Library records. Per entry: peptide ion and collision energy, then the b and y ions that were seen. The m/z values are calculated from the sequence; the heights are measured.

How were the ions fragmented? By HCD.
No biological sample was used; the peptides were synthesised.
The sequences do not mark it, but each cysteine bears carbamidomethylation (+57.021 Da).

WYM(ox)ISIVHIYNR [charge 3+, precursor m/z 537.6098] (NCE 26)
- 175.1190;2 y1
- 289.1619;2 y2
- 350.1499;11 b2
- 351.6877;15 y5^2
- 401.2219;7 y6^2
- 452.2252;16 y3
- 457.7640;6 y7^2
- 497.1853;7 b3
- 501.2800;21 y8^2
- 523.7600;5 b8^2
- 557.8220;32 y9^2
- 565.3093;18 y4
- 631.3397;100 y10^2
- 702.3682;20 y5
- 712.8714;63 y11^2
- 801.4366;10 y6
- 914.5207;3 y7
- 1001.5527;9 y8
- 1114.6367;3 y9

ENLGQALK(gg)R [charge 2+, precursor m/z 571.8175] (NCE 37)
- 175.1190;24 y1
- 244.0928;42 b2
- 357.1768;3 b3
- 414.1983;1 b4
- 417.2568;17 y2
- 530.3409;27 y3
- 601.3780;61 y4
- 729.4366;29 y5
- 786.4581;100 y6
- 899.5421;26 y7
- 1013.5851;1 y8

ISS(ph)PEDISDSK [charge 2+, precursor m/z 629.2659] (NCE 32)
- 147.1128;13 y1
- 201.1234;20 b2
- 234.1448;84 y2
- 349.1718;10 y3
- 368.1217;12 b3
- 436.2038;51 y4
- 445.7087;63 y8^2
- 549.2878;31 y5
- 664.3148;59 y6
- 709.2440;4 b6
- 793.3574;35 y7
- 890.4102;100 y8
- 1057.4086;9 y9
- 1144.4406;19 y10

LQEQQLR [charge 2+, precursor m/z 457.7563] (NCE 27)
- 175.1190;7 y1
- 242.1499;29 b2
- 288.2030;6 y2
- 371.1925;3 b3
- 401.2143;9 y6^2
- 416.2616;7 y3
- 544.3202;17 y4
- 673.3628;100 y5
- 801.4213;14 y6

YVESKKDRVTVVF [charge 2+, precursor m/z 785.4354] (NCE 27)
- 166.0863;2 y1
- 263.1390;10 b2
- 265.1547;7 y2
- 392.1816;5 b3
- 479.2137;4 b4
- 589.8482;7 y10^2
- 603.8275;10 b10^2
- 607.3086;2 b5
- 653.3617;52 b11^2
- 654.3695;16 y11^2
- 702.8959;100 b12^2
- 703.9037;4 y12^2
- 720.4403;6 y6
- 735.4036;2 b6
- 835.4672;5 y7
- 850.4305;4 b7
- 963.5622;12 y8
- 1091.6571;3 y9
- 1178.6892;6 y10
- 1305.7162;4 b11
- 1307.7318;8 y11

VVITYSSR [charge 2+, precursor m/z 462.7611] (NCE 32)
- 175.1190;6 y1
- 199.1441;44 b2
- 262.1510;2 y2
- 312.2282;2 b3
- 349.1830;8 y3
- 512.2463;29 y4
- 613.2940;65 y5
- 726.3781;100 y6
- 825.4465;9 y7